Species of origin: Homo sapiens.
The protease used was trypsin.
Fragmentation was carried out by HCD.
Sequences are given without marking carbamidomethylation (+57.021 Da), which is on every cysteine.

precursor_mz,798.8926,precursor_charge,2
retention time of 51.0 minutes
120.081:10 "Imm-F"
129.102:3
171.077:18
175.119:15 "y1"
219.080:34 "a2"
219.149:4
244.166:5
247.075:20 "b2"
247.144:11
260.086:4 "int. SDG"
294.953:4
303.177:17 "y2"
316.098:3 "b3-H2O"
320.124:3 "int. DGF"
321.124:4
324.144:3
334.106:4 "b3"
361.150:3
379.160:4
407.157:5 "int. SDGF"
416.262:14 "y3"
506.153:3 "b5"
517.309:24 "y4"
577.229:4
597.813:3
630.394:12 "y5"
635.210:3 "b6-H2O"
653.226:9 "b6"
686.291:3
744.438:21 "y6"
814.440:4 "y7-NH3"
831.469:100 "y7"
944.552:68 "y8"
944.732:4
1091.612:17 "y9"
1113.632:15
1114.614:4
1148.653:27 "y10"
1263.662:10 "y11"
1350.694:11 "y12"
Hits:
1) DMSDGFISNLTIQR, probability 99%
Modifications: none
Theoretical neutral mass: 1595.7614 Da
Backbone bonds with an ion: 12 of 13
From protein: Prolyl 4-hydroxylase subunit alpha-1 (P4HA1, P13674)
Position in protein: 105-118
Species: Homo sapiens
Measured neutral mass: 1595.771 Da